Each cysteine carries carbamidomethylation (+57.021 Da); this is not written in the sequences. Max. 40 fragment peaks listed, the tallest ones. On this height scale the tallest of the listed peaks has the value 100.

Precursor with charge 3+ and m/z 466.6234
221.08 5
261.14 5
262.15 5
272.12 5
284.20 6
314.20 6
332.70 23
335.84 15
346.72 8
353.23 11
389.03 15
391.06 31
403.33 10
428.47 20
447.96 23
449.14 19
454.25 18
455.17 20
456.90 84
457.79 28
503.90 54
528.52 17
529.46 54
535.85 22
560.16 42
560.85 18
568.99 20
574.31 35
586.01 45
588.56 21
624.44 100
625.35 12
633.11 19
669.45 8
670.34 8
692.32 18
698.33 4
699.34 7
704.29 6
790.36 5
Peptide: R[Label:13C(6)]VEPLR[Label:13C(6)]NELQK[Label:2H(4)]
How sure: confident
Modified residues: a heavy SILAC label on R1, a heavy SILAC label on R6 and a SILAC label on K11 | Monoisotopic mass: 1396.8491 Da | Bond coverage: 4 of 10 | From protein: Cytoplasmic dynein 1 heavy chain 1 (DYNC1H1, Q14204) | Residues: 3408-3418 | Precursor neutral mass: 1396.848 Da
Peak assignments:
391.06 b3
503.90 b8++
568.99 y9++
624.44 b10++

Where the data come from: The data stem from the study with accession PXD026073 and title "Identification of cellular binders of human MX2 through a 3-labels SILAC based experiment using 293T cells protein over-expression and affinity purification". The sample was taken from Homo sapiens. Experimental condition: strain: 293T; material: cell lysate; extract: streptavidin affinity purification. Proteins were digested with trypsin. Spectra were acquired on LTQ Orbitrap Velos. Fragments were measured at unit resolution, so match them within 0.5 m/z.